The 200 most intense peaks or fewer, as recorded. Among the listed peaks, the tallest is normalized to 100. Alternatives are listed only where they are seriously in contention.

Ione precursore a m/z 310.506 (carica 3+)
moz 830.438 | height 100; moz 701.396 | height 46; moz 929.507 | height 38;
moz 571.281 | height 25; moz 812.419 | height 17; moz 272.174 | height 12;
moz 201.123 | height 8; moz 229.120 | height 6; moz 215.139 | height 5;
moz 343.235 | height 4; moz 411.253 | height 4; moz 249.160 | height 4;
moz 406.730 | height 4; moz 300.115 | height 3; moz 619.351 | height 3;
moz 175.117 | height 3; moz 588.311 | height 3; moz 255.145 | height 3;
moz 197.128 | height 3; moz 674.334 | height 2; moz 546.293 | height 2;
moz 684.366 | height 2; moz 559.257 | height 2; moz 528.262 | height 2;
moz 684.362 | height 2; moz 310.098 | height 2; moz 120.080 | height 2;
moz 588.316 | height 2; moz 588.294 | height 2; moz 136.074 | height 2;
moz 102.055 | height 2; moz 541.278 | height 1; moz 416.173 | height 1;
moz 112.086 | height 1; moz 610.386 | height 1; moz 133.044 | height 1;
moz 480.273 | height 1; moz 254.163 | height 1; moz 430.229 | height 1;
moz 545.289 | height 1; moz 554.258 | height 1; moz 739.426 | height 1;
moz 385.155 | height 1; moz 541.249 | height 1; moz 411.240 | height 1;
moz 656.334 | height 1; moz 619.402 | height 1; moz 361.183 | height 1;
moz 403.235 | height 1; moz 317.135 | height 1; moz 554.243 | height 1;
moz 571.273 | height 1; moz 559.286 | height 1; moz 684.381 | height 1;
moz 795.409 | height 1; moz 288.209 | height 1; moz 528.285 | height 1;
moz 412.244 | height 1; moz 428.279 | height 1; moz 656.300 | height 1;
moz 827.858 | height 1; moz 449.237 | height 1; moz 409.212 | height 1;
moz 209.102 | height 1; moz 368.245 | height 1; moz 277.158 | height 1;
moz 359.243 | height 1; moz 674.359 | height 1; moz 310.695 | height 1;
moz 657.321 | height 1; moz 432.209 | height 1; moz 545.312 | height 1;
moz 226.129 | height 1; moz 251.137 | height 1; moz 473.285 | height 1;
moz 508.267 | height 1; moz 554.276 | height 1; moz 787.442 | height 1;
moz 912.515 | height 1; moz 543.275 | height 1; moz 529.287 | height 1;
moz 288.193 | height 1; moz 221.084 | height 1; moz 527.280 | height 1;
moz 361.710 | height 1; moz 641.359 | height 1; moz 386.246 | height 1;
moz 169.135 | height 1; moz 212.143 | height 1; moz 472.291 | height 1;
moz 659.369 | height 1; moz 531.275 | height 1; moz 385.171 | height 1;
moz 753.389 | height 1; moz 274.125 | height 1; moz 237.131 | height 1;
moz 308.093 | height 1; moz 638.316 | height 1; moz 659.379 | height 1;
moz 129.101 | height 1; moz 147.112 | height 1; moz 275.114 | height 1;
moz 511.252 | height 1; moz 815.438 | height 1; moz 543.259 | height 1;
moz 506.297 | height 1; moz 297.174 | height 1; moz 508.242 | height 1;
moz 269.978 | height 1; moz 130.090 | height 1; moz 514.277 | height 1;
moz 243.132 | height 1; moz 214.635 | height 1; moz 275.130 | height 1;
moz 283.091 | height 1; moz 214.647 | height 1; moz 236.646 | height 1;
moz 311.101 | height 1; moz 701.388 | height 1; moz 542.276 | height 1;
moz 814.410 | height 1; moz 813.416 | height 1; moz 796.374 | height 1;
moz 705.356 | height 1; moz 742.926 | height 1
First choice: VELC(+57.02)RPR
Confidence: 99%
Next best: none close
Modified residues: carbamidomethylation on C4
Formula: C38H68N14O11S
Calculated mass: 928.4913 Da
Share of listed intensity explained: 72%
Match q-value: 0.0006
Taxon: Strongyloides stercoralis
Fragment matches: 102.055 = imm(E), 133.044 = imm(C(cam)), 175.117 = y_1, 201.123 = a_2, 229.120 = b_2, 254.163 = y_2-H2O, 255.145 = y_2-NH3, 272.174 = y_2, 274.125 = internal LC(+57.02), 411.253 = y_3-NH3, 428.279 = y_3, 430.229 = internal LC(+57.02)R, 527.280 = internal LC(+57.02)RP, 571.281 = y_4-NH3, 588.311 = y_4, 684.362 = y_5-NH3, 701.396 = y_5, 812.419 = y_6-H2O, 813.416 = y_6-H2O isotope, 830.438 = y_6, 929.507 = p

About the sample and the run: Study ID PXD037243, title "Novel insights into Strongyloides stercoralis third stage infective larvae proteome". The biological material was derived from Strongyloides stercoralis. 10,000 iL3 lysed in RapiGest/TEAB with sonication; reduced (TCEP), alkylated (iodoacetamide), trypsin-digested, C18 cleanup. Micro-LC (Halo C18) and nano-LC (PepMap C18) with TripleTOF 5600+ DDA; searched with ProteinPilot/Mascot against S. stercoralis UniProt. Cleavage enzyme: trypsin. Data acquired on TripleTOF 5600.